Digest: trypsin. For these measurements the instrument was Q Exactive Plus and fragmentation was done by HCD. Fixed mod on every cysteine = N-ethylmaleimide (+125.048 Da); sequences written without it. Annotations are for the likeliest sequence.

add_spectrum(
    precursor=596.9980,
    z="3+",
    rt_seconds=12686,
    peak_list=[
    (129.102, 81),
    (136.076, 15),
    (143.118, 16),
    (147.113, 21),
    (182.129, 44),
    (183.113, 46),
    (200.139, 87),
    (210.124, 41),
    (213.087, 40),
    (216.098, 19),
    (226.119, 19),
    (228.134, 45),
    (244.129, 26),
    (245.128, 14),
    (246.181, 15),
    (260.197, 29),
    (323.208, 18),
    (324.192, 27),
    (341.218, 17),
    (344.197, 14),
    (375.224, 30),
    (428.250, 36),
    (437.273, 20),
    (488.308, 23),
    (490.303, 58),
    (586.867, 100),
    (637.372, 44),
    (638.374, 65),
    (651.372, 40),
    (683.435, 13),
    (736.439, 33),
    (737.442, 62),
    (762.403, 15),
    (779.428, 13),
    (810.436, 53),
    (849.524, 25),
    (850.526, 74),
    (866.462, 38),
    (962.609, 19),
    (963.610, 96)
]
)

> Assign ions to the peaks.
| m/z | ion |
|---|---|
| 136.076 | imm Y |
| 143.118 | a2 |
| 260.197 | y2 |
| 375.224 | y3 |
| 428.250 | b4 |
| 488.308 | y4 |
| 651.372 | y5 |
| 762.403 | y6-NH3 |
| 779.428 | y6 |
| 810.436 | b8 |
| 866.462 | y7 |

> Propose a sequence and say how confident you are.
GLKEGLPDLSQYLDKL
Estimated confidence: confident

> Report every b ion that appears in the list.
b4 and b8.

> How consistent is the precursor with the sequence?
The m/z calculates to 596.9962, so the error is +2.9 ppm.